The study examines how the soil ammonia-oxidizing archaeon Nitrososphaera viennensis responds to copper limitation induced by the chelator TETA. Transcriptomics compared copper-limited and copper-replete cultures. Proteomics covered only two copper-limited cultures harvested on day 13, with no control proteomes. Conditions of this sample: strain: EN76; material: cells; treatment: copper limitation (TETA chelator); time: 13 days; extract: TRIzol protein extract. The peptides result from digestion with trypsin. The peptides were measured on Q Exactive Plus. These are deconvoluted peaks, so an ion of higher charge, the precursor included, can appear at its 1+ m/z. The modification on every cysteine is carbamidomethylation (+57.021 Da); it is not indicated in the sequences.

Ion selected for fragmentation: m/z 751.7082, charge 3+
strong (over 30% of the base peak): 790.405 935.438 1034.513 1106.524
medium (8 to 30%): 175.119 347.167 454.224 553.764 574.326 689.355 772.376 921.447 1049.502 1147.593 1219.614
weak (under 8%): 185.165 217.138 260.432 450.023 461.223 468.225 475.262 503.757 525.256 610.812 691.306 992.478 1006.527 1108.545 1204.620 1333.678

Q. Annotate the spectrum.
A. 175.119 y1 +R | 347.167 y3 +GD | 475.262 y4 +K | 574.326 y5 +V | 689.355 y6 +D | 790.405 y7 +T | 921.447 y8 +M | 461.223 y8++ | 992.478 y9 +A | 1049.502 y10 +G | 525.256 y10++ | 1106.524 y11 +G | 553.764 y11++ | 1219.614 y12 +I | 772.376 b6 | 935.438 b7 +Y | 468.225 b7++ | 1034.513 b8 +V | 1147.593 b9 +I | 1204.620 b10 +G | 217.138 a2

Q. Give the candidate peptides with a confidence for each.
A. MIQRENYVIGGAMTDVKGDR (almost certain, 99%)